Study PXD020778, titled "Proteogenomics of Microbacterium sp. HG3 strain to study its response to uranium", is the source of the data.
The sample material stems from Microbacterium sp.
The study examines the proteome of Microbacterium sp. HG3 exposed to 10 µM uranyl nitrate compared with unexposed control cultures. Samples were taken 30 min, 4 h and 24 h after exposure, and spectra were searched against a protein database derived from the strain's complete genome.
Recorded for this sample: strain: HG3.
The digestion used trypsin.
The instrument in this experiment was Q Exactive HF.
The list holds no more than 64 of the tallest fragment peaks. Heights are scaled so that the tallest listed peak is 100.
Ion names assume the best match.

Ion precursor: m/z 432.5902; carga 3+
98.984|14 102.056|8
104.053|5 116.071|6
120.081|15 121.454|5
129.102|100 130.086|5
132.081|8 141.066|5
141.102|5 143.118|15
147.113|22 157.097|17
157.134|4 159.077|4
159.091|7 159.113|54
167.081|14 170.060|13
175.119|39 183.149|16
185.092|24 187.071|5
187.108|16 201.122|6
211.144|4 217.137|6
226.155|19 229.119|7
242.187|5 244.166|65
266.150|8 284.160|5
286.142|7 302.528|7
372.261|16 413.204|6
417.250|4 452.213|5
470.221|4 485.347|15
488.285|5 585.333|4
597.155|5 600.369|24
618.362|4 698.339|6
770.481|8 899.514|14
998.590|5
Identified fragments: 147.113: y1+; 244.166: y2+; 372.261: y3+; 485.347: y4+; 600.369: y5+; 770.481: y7+; 899.514: y8+; 998.590: y9+; 211.144: b2+; 129.102: y1-H2O+; 130.086: y1-NH3+; 226.155: y2-H2O+; 183.149: a2+; 266.150: int(PSV-H2O); 284.160: int(PSV); 286.142: int(VEG); 413.204: int(PSVE); 102.056: Imm-E
Putative peptide: LPSVEGLDLKPK 99%
Elemental formula: C59H102N14O18 | Calculated monoisotopic mass: 1294.7497 Da | Share of listed intensity explained: 50% | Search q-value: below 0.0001 | Measured neutral mass: 1294.749 Da